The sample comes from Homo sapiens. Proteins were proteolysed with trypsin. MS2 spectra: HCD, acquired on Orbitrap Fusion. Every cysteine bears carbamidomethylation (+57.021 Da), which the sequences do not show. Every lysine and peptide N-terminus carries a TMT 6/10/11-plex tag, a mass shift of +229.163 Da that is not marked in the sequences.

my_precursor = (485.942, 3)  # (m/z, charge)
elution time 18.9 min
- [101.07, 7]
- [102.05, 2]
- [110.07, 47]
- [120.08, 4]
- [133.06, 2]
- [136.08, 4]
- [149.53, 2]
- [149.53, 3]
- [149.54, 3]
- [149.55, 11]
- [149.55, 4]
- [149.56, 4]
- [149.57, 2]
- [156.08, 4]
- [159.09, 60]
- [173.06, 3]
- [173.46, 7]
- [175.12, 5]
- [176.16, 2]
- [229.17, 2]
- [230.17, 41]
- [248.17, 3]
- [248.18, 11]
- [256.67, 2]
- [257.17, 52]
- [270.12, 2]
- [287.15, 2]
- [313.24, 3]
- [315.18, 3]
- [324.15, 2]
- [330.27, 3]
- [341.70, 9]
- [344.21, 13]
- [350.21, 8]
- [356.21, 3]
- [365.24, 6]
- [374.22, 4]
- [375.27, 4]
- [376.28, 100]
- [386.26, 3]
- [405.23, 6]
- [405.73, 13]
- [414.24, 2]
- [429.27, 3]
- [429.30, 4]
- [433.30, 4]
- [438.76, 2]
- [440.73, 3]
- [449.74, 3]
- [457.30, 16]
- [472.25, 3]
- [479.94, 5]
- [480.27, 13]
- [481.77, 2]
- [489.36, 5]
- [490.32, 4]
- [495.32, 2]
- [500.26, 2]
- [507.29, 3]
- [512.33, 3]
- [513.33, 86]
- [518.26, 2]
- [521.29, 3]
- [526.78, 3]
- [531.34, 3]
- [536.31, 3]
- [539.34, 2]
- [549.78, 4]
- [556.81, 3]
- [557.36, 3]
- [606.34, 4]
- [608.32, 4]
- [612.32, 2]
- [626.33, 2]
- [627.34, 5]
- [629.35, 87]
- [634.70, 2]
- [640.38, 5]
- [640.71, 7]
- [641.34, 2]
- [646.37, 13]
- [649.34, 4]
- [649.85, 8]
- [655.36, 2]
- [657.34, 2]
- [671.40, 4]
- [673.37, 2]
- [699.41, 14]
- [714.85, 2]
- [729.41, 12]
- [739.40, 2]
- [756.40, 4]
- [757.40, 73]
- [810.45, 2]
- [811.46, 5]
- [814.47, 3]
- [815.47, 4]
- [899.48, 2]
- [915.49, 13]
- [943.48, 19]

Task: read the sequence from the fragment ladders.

With m/z 485.942 and charge 3+, the precursor has a neutral mass of 1454.804 Da.

Series: y; read from: C-terminus; start: water plus a proton (19.018):
y1 376.28: +357.26 = K(+229.16)
y2 513.33: +137.05 = H
y3 699.41: +186.08 = W
The gap from the last y ion to the whole peptide (MH+) is 756.40, which corresponds to unidentified residues

b ions, from the N-terminus, starting at a proton (1.007):
b1 344.21: +343.20 = N with the terminal +229.16
b2 457.30: +113.09 = L/I
b4 629.35: +172.05 = maybe D + G; order not shown
b5 757.40: +128.05 = Q
b6 943.48: +186.08 = W
Step from the final b ion to the whole peptide (MH+ - H2O): 494.32 = maybe H + K(+229.16); order not shown

Sequence with mass gaps: NL(172.05 Da)QWHK. Leu and Ile weigh the same, so both are written L.

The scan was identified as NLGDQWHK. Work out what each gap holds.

172.05 Da is GD, whose residues add up to 172.048.
Calculated mass 1454.804 Da; observed 1454.804 Da.

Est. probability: 0.99
Ion assignments: immonium Q (101.07), immonium H (110.07), immonium W (159.09), internal GD (173.06), tag ion (230.17), y2^2 (257.17), internal WH (324.15), y3-NH3^2 (341.70), b1 (344.21), y3^2 (350.21), y1 (376.28), y4-NH3^2 (405.73), y4^2 (414.24), a2 (429.30), b2 (457.30), prec-H2O^3 (479.94), prec-NH3^3 (480.27), y2-H2O (495.32), y6^2 (500.26), y2 (513.33), y7^2 (556.81), b4-NH3 (612.32), b4 (629.35), y3 (699.41), a5 (729.41), b5-H2O (739.40), b5 (757.40), y4-NH3 (810.45), a6 (915.49), b6 (943.48)